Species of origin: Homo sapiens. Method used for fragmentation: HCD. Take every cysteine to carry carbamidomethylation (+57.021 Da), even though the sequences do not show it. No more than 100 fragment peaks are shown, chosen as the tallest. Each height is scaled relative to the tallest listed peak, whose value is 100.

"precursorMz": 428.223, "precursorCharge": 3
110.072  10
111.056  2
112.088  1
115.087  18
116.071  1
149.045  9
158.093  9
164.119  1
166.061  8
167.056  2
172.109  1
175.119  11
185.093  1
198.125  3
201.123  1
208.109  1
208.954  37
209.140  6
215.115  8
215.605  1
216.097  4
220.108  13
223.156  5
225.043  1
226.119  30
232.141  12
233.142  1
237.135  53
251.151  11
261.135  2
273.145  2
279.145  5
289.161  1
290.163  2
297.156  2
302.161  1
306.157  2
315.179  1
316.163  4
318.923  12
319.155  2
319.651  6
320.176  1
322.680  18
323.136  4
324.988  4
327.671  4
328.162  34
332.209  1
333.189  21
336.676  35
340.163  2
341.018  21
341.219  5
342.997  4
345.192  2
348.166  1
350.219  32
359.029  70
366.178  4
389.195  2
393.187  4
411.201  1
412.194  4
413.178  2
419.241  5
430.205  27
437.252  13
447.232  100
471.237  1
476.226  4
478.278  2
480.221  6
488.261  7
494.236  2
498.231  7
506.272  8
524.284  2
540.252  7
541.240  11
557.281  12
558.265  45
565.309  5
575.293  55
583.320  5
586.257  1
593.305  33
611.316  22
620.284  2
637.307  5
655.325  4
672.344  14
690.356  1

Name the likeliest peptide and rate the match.
1) VHISSSPQNTGR: 0.99

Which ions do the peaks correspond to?
175.119  y1
232.141  y2
333.189  y3
447.232  y4
575.293  y5
672.344  y6
336.676  y6²⁺
237.135  b2
350.219  b3
437.252  b4
524.284  b5
611.316  b6
158.093  y1-NH3
215.115  y2-NH3
315.179  y3-H2O
316.163  y3-NH3
430.205  y4-NH3
215.605  y4-NH3²⁺
557.281  y5-H2O
558.265  y5-NH3
279.145  y5-H2O²⁺
327.671  y6-H2O²⁺
328.162  y6-NH3²⁺
332.209  b3-H2O
419.241  b4-H2O
506.272  b5-H2O
593.305  b6-H2O
297.156  b6-H2O²⁺
690.356  b7-H2O
209.140  a2
583.320  a6
185.093  internal SP
198.125  internal PQ-CO
201.123  internal IS
216.097  internal NT
223.156  internal HI-CO
226.119  internal PQ
251.151  internal HI
340.163  internal PQN
498.231  internal PQNTG
110.072  imm. H
112.088  imm. R-NH3
233.142  y2 iso1

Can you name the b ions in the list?
b2, b3, b4, b5 and b6.

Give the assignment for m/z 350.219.
m/z 350.219 is assigned as b3, that is, the first 3 residues (VHI), charge 1+.

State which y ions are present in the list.
y1, y2, y3, y4, y5 and y6.